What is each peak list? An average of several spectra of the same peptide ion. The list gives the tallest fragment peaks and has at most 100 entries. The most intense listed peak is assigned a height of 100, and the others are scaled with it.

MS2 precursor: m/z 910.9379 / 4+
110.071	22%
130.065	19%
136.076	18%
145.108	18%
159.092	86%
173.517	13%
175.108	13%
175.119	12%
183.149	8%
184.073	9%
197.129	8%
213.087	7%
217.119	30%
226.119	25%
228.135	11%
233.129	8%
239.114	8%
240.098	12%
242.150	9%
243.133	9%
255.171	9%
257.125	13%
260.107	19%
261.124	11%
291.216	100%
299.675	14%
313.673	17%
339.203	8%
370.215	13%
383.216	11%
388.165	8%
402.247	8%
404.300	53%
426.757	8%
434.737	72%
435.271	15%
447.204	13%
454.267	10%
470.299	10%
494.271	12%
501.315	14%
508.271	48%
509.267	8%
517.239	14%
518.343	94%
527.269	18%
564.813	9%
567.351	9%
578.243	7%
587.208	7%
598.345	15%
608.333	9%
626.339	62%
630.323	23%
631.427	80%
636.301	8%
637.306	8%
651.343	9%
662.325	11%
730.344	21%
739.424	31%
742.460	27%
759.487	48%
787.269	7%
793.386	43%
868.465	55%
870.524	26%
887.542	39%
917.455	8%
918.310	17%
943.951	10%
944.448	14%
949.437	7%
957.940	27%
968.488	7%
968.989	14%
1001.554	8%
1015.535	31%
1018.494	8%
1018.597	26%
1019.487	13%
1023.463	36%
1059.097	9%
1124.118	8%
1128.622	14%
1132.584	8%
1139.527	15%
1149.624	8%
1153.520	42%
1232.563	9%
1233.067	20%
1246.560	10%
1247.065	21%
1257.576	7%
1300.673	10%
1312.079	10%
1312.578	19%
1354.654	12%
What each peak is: y1 (291.216), y2 (404.300), y3 (518.343), y4 (631.427), y5 (759.487), y6 (887.542), y8 (1149.624), b2 (383.216), b4 (527.269), b5 (626.339), b5^2 (313.673), b6 (739.424), b6^2 (370.215), b7 (868.465), b7^2 (434.737), b8 (1015.535), b8^2 (508.271), b9 (1128.622), b9^2 (564.813), b10^2 (608.333), b16^2 (957.940), b17^2 (1023.463), b19^2 (1153.520), b20^2 (1246.560), b21^2 (1312.079), y3-NH3 (501.315), y5-NH3 (742.460), y6-NH3 (870.524), y7-NH3 (1001.554), a5 (598.345), int LN (228.135), int PY-CO (233.129), int QL (242.150), int LE (243.133), int QQ (257.125), int MQ (260.107), int PY (261.124), int MQQ (388.165), int PYW (447.204), int MPYW (578.243), imm(H) (110.071), imm(Y) (136.076), imm(W) (159.092), tag ion (145.108), b20^2 iso1 (1247.065), b21^2 iso1 (1312.578)
Match: [+144.1021]-THSGVLEFISDEGTC[+57.0215]HMPYWMMQQLNLK[+144.1021]
Confidence: 0.99
Elemental formula: C155[13C]6H246N40[15N]2O46S4
Calculated monoisotopic mass: 3639.7226 Da

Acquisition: Origin (species): Plasmodium falciparum. Fragmentation by HCD.